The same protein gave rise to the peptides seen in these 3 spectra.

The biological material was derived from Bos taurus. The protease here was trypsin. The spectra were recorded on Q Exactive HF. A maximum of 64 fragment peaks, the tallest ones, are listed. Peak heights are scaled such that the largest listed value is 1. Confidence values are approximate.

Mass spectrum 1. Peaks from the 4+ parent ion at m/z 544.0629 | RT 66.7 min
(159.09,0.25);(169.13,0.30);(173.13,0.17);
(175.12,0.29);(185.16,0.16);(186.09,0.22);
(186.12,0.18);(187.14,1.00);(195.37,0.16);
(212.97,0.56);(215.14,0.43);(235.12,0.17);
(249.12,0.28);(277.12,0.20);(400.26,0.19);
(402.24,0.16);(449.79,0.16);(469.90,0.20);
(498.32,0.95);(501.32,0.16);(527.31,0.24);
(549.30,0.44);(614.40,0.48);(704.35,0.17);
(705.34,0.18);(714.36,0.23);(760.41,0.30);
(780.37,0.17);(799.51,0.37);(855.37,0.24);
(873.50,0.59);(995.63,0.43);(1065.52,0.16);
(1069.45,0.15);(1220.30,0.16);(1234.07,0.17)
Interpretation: VWPHGDYPLIPVGKLVLNR
Match probability: 0.99
Annotated peaks: y9++ at 498.32, y5 at 614.40, y9 at 995.63, y7 at 799.51, y1 at 175.12, W immonium at 159.09, b7 at 855.37, y7++ at 400.26, y4 at 501.32, b9 at 1065.52, y3 at 402.24, y8++ at 449.79

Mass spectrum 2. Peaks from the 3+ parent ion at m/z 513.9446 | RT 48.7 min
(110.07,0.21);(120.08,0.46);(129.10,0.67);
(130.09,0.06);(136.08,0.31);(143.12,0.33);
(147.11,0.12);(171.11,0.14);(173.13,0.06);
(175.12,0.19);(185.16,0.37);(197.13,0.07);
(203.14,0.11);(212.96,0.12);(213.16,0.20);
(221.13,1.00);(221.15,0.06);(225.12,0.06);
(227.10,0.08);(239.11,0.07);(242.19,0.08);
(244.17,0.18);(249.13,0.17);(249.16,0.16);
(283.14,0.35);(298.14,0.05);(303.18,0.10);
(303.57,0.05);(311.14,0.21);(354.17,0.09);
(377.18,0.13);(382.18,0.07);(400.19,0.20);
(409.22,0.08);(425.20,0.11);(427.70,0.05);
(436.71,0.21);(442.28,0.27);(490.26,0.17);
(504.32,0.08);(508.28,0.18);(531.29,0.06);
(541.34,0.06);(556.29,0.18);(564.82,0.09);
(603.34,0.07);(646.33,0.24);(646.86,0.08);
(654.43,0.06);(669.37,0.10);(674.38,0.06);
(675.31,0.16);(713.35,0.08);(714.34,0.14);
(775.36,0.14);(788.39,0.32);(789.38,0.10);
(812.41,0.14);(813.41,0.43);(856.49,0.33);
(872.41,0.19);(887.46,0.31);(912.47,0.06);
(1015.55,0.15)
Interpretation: TFYLKVLNEEQR
Match probability: 0.99
Annotated peaks: a2 at 221.13, F immonium at 120.08, y6 at 788.39, y7 at 887.46, Y immonium at 136.08, y1 at 175.12, y8++ at 508.28, b2 at 249.13, y5 at 675.31, y8 at 1015.55, y2 at 303.18, y9++ at 564.82, internal YLKV at 504.32
Apparently also in the isolation window: THGLFLPEDENLR, 3+, precursor 514.26. Ions: b2 at 239.11, b4 at 409.22, y4 at 531.29, b5 at 556.29, b6 at 669.37, y6 at 775.36, y7 at 872.41

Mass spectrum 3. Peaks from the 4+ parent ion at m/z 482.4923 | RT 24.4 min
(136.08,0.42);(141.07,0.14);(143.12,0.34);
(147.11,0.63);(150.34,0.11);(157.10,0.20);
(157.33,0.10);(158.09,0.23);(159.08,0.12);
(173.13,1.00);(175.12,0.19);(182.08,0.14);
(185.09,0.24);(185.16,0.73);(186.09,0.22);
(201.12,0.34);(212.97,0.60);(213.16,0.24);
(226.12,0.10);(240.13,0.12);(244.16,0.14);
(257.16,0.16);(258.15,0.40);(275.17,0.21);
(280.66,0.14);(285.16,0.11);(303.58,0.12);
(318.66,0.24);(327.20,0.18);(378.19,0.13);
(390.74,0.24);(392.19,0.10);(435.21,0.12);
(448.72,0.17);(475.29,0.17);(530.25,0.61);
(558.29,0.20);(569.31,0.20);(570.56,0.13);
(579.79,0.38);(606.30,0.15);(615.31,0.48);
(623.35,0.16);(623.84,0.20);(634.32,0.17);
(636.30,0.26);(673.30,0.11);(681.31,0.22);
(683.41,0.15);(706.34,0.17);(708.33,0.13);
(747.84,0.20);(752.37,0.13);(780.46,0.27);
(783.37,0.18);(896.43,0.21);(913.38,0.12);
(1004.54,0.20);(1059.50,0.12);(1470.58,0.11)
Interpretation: LVNANGEAVYC(pam)KFHYK
Match probability: 0.99
Annotated peaks: a2 at 185.16, y1 at 147.11, y7++ at 530.25, y9++ at 615.31, Y immonium at 136.08, y8++ at 579.79, b2 at 213.16, b7-NH3 at 681.31, y6 at 896.43, b6 at 569.31, b3 at 327.20, y6++ at 448.72, y11++ at 708.33, b8-NH3 at 752.37, y7 at 1059.50

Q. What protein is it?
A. Catalase (CAT, P00432).

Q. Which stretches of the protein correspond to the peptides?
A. LVNANGEAVYCKFHYK (222-237), VWPHGDYPLIPVGKLVLNR (302-320), TFYLKVLNEEQR (445-456).

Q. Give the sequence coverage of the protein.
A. Coverage 9% (47/527 residues).